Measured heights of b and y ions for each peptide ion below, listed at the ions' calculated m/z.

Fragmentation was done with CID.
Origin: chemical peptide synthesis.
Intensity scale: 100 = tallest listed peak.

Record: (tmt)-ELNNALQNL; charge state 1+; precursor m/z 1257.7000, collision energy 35
359.213:3 "b1"
472.297:8 "b2"
558.325:2 "y5"
586.340:16 "b3"
672.367:7 "y6"
700.383:38 "b4"
771.420:75 "b5"
884.504:85 "b6"
899.495:2 "y8"
1012.562:100 "b7"
1126.605:72 "b8"

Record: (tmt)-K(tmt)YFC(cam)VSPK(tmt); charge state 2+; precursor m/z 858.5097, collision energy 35
376.276:29 "y1"
473.328:100 "y2"
483.768:2 "y6(2+)"
529.299:8 "b4(2+)"
560.361:35 "y3"
565.299:5 "y7(2+)"
578.833:5 "b5(2+)"
587.428:45 "b1"
622.349:14 "b6(2+)"
659.429:11 "y4"
670.875:2 "b7(2+)"
750.491:23 "b2"
819.460:21 "y5"
897.560:21 "b3"
966.528:44 "y6"
1057.590:21 "b4"
1129.591:48 "y7"
1156.659:46 "b5"
1243.691:77 "b6"
1340.744:2 "b7"

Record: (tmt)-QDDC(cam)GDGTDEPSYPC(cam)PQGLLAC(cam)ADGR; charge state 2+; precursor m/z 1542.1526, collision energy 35
473.256:12 "b2"
578.235:6 "y5"
588.283:35 "b3"
649.272:5 "y6"
748.313:6 "b4"
762.356:3 "y7"
789.364:3 "y14(2+)"
805.335:4 "b5"
875.440:4 "y8"
920.362:100 "b6"
932.462:9 "y9"
977.383:9 "b7"
1003.441:3 "y18(2+)"
1060.520:8 "y10"
1078.431:8 "b8"
1082.475:2 "y20(2+)"
1139.989:4 "y21(2+)"
1157.573:19 "y11"
1193.458:93 "b9"
1248.515:4 "y23(2+)"
1306.028:6 "y24(2+)"
1317.604:9 "y12"
1322.500:62 "b10"
1363.542:8 "y25(2+)"
1414.657:70 "y13"
1419.553:2 "b11"
1506.585:14 "b12"
1577.720:13 "y14"
1664.752:10 "y15"
1669.649:24 "b13"
1761.805:68 "y16"
1766.701:4 "b14"
1890.847:57 "y17"
1926.732:7 "b15"

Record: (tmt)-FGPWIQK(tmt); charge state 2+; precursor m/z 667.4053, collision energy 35
376.276:41 "y1"
377.239:53 "b1"
402.252:1 "y4(2+)"
434.260:37 "b2"
450.779:2 "y5(2+)"
479.290:1 "y6(2+)"
504.334:58 "y2"
531.313:3 "b3"
617.418:33 "y3"
717.392:23 "b4"
803.498:15 "y4"
830.476:35 "b5"
900.550:56 "y5"
957.572:100 "y6"
958.535:62 "b6"

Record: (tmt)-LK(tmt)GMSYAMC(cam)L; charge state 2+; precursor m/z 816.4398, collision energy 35
292.133:8 "y2"
343.254:9 "b1"
423.173:4 "y3"
488.307:13 "b5(2+)"
494.210:3 "y4"
569.838:24 "b6(2+)"
605.357:95 "b7(2+)"
645.316:2 "y9(2+)"
657.273:75 "y5"
670.877:80 "b8(2+)"
700.512:10 "b2"
744.305:2 "y6"
750.893:100 "b9(2+)"
757.534:14 "b3"
875.346:8 "y7"
888.574:6 "b4"
932.367:1 "y8"
975.606:6 "b5"
1138.669:8 "b6"
1209.707:21 "b7"
1289.625:5 "y9"
1340.747:17 "b8"